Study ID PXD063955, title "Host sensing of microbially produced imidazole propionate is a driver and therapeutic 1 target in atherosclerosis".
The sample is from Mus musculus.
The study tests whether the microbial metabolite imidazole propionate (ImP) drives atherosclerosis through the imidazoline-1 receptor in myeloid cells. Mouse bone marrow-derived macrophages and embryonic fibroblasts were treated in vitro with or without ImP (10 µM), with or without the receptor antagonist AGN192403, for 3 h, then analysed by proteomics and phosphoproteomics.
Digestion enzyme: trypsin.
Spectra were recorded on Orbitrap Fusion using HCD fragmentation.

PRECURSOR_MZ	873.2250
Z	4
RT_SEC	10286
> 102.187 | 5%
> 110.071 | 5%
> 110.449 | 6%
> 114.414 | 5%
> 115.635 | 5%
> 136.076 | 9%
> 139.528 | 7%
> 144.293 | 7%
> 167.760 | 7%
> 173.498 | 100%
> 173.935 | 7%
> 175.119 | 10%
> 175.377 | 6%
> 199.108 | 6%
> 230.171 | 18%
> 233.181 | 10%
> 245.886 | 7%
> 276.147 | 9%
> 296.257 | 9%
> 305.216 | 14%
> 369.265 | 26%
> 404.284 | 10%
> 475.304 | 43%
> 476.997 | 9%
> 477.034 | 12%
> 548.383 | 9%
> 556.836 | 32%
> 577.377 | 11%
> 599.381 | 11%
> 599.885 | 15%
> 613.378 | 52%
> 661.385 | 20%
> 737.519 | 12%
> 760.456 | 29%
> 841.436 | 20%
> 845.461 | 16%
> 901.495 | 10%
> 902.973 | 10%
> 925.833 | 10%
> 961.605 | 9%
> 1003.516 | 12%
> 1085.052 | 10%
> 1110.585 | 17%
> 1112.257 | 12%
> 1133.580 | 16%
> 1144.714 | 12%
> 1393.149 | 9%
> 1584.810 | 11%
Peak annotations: 175.119 [y1] | 1144.714 [y7] | 845.461 [y12²⁺] | 902.973 [y13²⁺] | 737.519 [b1] | 369.265 [b1²⁺] | 475.304 [b3²⁺] | 556.836 [b4²⁺] | 613.378 [b5²⁺] | 136.076 [Y immonium] | 305.216 [intact tag]
Leading candidate: [+304.2071]-K[+304.2071]PDYLPYAEDESVDDLAQQK[+304.2071]PR
Probability: 90%
Modified residues: a TMTpro tag on the N-terminus, a TMTpro tag on K1 and a TMTpro tag on K20
Formula: C137[13C]21H248N32[15N]6O49
Calculated mass: 3488.8609 Da
Share of listed intensity explained: 33%
Bond coverage: 8 of 21
Organism: Mus musculus
Residues whose order the peaks leave open: P2-D3, P6-E9, E11-D15, L16-P21